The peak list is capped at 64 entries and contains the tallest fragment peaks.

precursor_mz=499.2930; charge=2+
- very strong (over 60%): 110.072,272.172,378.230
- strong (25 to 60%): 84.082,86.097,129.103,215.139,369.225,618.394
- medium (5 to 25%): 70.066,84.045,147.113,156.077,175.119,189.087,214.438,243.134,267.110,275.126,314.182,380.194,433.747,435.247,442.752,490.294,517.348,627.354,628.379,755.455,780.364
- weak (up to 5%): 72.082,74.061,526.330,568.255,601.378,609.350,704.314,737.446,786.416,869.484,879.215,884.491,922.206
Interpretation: LEHTTLRK - very high, 99%
Modifications: none
Calculated monoisotopic mass: 996.5716 Da
Error: -0.2 ppm
Cleavages seen: 5 of 7
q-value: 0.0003
Protein match: DNA-directed RNA polymerase II subunit RPB1 (Polr2a, P08775)
Residues: 1161-1168
Organism: Mus musculus
Neutral mass: 996.571 Da
Order not shown by the fragments: T5-R7
Explained peaks: immonium T = 74.06, immonium E-H2O = 84.05, immonium K-NH3 = 84.08, immonium L/I = 86.10, immonium H = 110.07, y(1)-H2O = 129.10, y(1) = 147.11, a(2) = 215.14, b(2) = 243.13, EH internal = 267.11, y(6)-H2O²⁺ = 369.23, y(6)²⁺ = 378.23, b(3) = 380.19, y(7)-H2O²⁺ = 433.75, y(7)²⁺ = 442.75, y(4) = 517.35, y(5) = 618.39, y(6)-H2O = 737.45, y(6) = 755.46, y(7) = 884.49

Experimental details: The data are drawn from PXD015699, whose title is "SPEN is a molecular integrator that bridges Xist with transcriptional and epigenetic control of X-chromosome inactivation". The sample was taken from Mus musculus. Sample conditions: material: nuclear extract; extract: GFP-trap immunoprecipitate. The protein sample was treated with trypsin for digestion. For these measurements the instrument was Q Exactive HF-X and fragmentation was done by HCD.